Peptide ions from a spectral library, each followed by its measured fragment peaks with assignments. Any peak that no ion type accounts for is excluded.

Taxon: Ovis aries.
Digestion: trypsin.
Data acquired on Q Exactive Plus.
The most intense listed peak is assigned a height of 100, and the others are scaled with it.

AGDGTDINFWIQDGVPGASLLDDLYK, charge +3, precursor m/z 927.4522
    201.123, 5 int. SL
    226.119, 17 int. PGA
    229.118, 4 int. DI
    242.148, 4 int. IQ
    244.092, 11 b3
    272.176, 6 int. WI-CO
    283.104, 5 b4-H2O
    300.172, 8 int. WI
    301.114, 16 b4
    310.176, 13 y2
    313.150, 11 int. PGAS
    334.154, 4 int. FW
    344.144, 9 int. LDD
    357.175, 5 int. IQD
    423.261, 7 y3
    426.235, 9 int. PGASL
    448.198, 11 int. NFW
    457.229, 5 int. LLDD
    499.179, 8 b6-H2O
    517.188, 6 b6
    538.288, 13 y4
    539.320, 8 int. PGASLL
    561.281, 5 int. INFW
    596.318, 25 y11++
    612.257, 6 b7-H2O
    630.278, 6 b7
    653.314, 17 y5
    726.311, 4 b8-H2O
    727.294, 5 b8-NH3
    744.321, 5 b8
    766.399, 23 y6
    873.381, 6 b9-H2O
    874.358, 8 b9-NH3
    879.476, 11 y7
    891.382, 14 b9
    966.515, 21 y8
    1037.552, 10 y9
    1059.453, 7 b10-H2O
    1060.438, 10 b10-NH3
    1077.458, 10 b10
    1094.574, 32 y10
    1190.547, 11 b11
    1191.626, 100 y11
    1490.651, 6 b14
Conf.: confident

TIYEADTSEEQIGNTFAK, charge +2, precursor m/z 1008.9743
    147.112, 11 y1
    187.144, 100 a2
    215.139, 57 b2
    217.082, 7 int. DT
    218.150, 13 y2
    265.118, 36 int. YE-CO
    293.113, 60 int. YE
    364.151, 23 int. YEA
    365.217, 16 y3
    378.203, 21 b3
    466.266, 17 y4
    507.247, 12 b4
    580.306, 15 y5
    637.330, 79 y6
    750.413, 40 y7
    861.454, 14 y8-NH3
    878.475, 16 y8
    989.500, 6 y9-H2O
    990.497, 7 y9-NH3
    1136.556, 17 y10
    1205.581, 6 y11-H2O
    1223.587, 40 y11
    1324.638, 31 y12
    1421.642, 11 y13-H2O
    1439.667, 39 y13
    1492.680, 9 y14-H2O
    1493.686, 9 y14-NH3
    1494.700, 10 y14-NH3 M+1
    1510.697, 36 y14
    1621.731, 6 y15-H2O
    1622.732, 8 y15-NH3
    1639.736, 14 y15
    1802.803, 13 y16
Conf.: confident

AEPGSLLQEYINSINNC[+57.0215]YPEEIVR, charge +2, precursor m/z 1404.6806
    242.113, 30 int. PGS
    274.187, 19 y2
    355.197, 26 int. PGSL
    468.280, 15 int. PGSLL
    596.341, 20 int. PGSLLQ
    725.382, 29 y6-NH3
    742.410, 100 y6
    796.414, 13 b8
    905.472, 31 y7
    1065.502, 17 y8
    1179.547, 25 y9
    1293.597, 58 y10
    1406.666, 28 y11
    1493.702, 45 y12
    1590.739, 25 y13-NH3
    1607.750, 83 y13
    1720.820, 32 y14
    1883.882, 44 y15
    1885.886, 24 b17-H2O
    2012.932, 38 y16
    2123.929, 25 y17-NH3
    2140.987, 22 y17
    2141.987, 32 y17 M+1
    2254.066, 19 y18
Conf.: confident